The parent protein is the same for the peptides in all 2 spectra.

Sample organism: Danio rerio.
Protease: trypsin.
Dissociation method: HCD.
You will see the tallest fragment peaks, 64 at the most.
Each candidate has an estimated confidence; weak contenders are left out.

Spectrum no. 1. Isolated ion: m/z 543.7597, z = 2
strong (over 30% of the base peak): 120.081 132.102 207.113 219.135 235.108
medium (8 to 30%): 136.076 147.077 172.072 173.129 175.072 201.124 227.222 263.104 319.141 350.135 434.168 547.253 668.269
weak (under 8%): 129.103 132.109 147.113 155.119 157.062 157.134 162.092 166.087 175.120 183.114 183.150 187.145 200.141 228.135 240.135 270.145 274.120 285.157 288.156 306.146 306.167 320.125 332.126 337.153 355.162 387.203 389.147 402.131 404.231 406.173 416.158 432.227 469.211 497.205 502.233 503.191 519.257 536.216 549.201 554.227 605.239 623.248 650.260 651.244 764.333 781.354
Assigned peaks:
| m/z | ion |
|---|---|
| 132.102 | y1 +L |
| 219.135 | y2 +S |
| 306.167 | y3 +S |
| 235.108 | b2 +SF |
| 350.135 | b3 +D |
| 497.205 | b4 +F |
| 554.227 | b5 +G |
| 668.269 | b6 +N |
| 781.354 | b7 +I |
| 201.124 | y2-18 |
| 288.156 | y3-18 |
| 332.126 | b3-18 |
| 536.216 | b5-18 |
| 650.260 | b6-18 |
| 651.244 | b6-17 |
| 764.333 | b7-17 |
| 207.113 | a2 |
| 469.211 | a4 |
| 147.077 | int. SS-28 |
| 157.062 | int. SS-18 |
| 172.072 | int. GN |
| 175.072 | int. SS |
| 200.141 | int. NI-28 |
| 228.135 | int. NI |
| 263.104 | int. FD |
| 285.157 | int. GNI |
| 319.141 | int. FGN |
| 320.125 | int. DFG |
| 432.227 | int. FGNI |
| 434.168 | int. DFGN |
| 120.081 | immonium F |
Putative IDs:
* SFDFGNISSL | 99%

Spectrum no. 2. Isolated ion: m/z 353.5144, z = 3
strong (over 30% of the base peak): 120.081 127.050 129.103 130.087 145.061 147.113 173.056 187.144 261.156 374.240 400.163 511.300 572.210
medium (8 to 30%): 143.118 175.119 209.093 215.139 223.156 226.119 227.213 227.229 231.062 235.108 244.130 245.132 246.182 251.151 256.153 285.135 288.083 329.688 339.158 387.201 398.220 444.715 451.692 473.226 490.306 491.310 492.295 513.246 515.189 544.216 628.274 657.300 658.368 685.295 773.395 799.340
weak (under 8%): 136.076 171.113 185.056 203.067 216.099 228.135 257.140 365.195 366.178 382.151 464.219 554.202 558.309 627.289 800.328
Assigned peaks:
| m/z | ion |
|---|---|
| 147.113 | y1 +K |
| 261.156 | y2 +N |
| 374.240 | y3 +I |
| 511.300 | y4 +H |
| 256.153 | y4(2+) |
| 658.368 | y5 +F |
| 329.688 | y5(2+) |
| 773.395 | y6 +D |
| 387.201 | y6(2+) |
| 444.715 | y7(2+) +N[Deamidated] |
| 473.226 | y8(2+) +G |
| 171.113 | b2 +LG |
| 685.295 | b6 |
| 129.103 | y1-18 |
| 130.087 | y1-17 |
| 244.130 | y2-17 |
| 464.219 | y8-18(2+) |
| 143.118 | a2 |
| 657.300 | a6 |
| 288.083 | int. GN[Deamidated]D |
| 365.195 | int. HIN |
| 398.220 | int. FHI |
| 400.163 | int. DFH |
| 513.246 | int. DFHI |
| 515.189 | int. N[Deamidated]DFH |
| 120.081 | immonium F |
Putative IDs:
* LGN[Deamidated]DFHINK | 99%

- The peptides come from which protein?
  Small ribosomal subunit protein eS17 (rps17, Q6P6F0).

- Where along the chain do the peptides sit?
  LGNDFHINK (24-32), SFDFGNISSL (108-117).

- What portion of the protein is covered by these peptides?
  The coverage comes to 19 of 134 residues, or 14%.